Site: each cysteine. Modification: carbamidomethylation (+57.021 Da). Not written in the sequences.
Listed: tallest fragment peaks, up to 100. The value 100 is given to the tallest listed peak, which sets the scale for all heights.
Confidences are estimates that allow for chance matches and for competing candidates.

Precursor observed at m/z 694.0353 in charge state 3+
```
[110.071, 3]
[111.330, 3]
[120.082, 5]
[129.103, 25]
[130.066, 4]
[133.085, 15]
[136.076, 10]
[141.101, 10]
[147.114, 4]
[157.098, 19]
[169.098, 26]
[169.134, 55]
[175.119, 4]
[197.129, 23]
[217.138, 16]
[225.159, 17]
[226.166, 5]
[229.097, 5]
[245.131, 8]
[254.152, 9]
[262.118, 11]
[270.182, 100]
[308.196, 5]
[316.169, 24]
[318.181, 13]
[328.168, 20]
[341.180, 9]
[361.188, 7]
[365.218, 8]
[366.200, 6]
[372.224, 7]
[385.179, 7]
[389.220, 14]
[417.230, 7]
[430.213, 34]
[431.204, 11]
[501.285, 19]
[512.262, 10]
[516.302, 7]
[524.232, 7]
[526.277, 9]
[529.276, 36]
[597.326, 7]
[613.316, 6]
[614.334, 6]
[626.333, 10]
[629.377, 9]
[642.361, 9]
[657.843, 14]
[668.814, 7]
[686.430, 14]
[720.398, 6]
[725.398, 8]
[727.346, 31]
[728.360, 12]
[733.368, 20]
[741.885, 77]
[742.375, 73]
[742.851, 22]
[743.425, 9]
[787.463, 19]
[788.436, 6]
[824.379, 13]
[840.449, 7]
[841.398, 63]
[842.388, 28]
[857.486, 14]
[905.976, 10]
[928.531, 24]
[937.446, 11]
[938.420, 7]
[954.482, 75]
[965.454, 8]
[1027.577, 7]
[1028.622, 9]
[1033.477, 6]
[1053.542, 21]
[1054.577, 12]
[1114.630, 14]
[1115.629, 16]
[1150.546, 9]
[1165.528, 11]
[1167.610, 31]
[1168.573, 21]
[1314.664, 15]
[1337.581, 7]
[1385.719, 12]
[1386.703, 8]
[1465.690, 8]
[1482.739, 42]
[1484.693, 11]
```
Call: GVIMPVPAFNVINGGSHAGNK via the M+1 peak, 99%
PTMs: none
Calculated mass: 2078.0731 Da
Matched intensity: 48%
Bond coverage: 15 of 20
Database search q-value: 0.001
Residues whose order the peaks leave open: G1-V2, M4-V6, G19-N20
Ion assignments: 270.182 b3, 741.885 y15 2+, 954.482 y10, 841.398 y9, 1482.739 y15, 430.213 internal-PAFN, 1167.610 y12, 727.346 y8, 129.103 a2, 316.169 internal-PAF, 1053.542 y11, 733.368 y15-NH3 2+, 157.098 b2, 1314.664 y13, 389.220 y4, 657.843 y13 2+, 318.181 y3, 824.379 y9-NH3, 1385.719 y14, 937.446 y10-NH3, 626.333 internal-PVPAFN, 642.361 internal-PAFNVI, 1150.546 y12-NH3, 526.277 y5, 365.218 internal-PVPA, 361.188 internal-FNV, 613.316 y6, 120.082 F immonium, 229.097 internal-NGG, 147.114 y1, 110.071 H immonium

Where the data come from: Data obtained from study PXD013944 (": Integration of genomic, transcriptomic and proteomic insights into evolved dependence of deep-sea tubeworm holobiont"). Experimental condition: organism: Paraescarpia echinospica with endosymbiont; material: trophosome; setting: deep-sea cold seep. Proteolysis was carried out with trypsin. Instrument: LTQ Orbitrap.